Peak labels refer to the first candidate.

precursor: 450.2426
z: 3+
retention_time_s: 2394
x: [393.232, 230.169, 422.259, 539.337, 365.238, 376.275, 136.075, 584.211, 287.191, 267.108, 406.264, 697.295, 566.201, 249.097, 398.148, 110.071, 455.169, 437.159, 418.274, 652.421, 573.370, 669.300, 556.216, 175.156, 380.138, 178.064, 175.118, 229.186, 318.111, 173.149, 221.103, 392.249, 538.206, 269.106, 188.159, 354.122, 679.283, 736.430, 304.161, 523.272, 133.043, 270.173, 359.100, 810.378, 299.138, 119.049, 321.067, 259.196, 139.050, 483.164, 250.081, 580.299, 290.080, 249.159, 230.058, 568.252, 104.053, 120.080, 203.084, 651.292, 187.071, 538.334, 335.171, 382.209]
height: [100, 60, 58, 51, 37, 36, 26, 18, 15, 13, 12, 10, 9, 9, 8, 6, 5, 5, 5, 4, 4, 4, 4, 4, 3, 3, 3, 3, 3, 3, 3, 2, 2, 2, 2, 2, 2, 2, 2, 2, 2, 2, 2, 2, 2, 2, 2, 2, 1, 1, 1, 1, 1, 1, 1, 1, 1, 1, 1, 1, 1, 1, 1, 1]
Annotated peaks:
mz,ion
104.05,Imm-M
110.07,Imm-H
136.08,Imm-Y
230.17,intact tag
249.10,b2-H2O
267.11,b2
270.17,y2²⁺
318.11,int(MGE)
376.28,y1
380.14,b3-H2O
398.15,b3
437.16,b4-H2O
455.17,b4
539.34,y2
556.22,a5
566.20,b5-H2O
584.21,b5
652.42,y3
669.30,a6
679.28,b6-H2O
697.30,b6
810.38,b7
Candidates, best first:
  EHMGEILYK[TMT6plex] - secure, 99%
Modifications: a TMT 6/10/11-plex tag on K9 | Share of listed intensity explained: 49% | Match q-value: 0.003 | From protein: V-type proton ATPase catalytic subunit A (ATP6V1A, A0ABI7XGE4) | Neutral mass: 1347.706 Da | Residues whose order the peaks leave open: E1-H2

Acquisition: The sample comes from Felis catus. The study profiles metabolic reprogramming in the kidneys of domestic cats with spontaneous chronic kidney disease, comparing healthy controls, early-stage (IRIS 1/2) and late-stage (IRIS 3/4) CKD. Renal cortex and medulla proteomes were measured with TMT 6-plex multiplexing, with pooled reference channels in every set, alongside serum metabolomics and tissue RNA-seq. Experimental condition: material: kidney cortex. The protease here was trypsin. Run on Orbitrap Fusion Lumos.